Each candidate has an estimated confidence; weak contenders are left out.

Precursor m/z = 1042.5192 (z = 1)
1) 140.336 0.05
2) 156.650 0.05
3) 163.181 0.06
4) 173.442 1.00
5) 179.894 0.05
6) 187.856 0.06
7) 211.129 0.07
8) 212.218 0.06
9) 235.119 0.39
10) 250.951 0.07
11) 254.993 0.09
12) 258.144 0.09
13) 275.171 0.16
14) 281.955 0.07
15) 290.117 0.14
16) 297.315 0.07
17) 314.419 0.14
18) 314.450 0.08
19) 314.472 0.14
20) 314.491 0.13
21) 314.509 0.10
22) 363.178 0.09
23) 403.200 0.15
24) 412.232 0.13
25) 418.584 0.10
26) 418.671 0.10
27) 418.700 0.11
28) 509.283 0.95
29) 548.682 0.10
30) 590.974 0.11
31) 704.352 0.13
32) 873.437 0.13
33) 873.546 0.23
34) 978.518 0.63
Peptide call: AAM[Oxidation]LMPHQK
Certainty: 0.99
Other candidates: none found
PTMs: oxidation on M3; Calculated mass: 1041.5100 Da; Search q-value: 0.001; Taxon: Homo sapiens; Stretches of unproven order: A1-M3, Q8-K9
Peak identities:
y4 509.283
prec-CH4SO 978.518
y2 275.171
b4 403.200
b3 290.117
b7-CH4SO 704.352
y3 412.232
int PHQ 363.178

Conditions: Species: Homo sapiens. Enzyme field: none; sample not digested. Run on Orbitrap Fusion.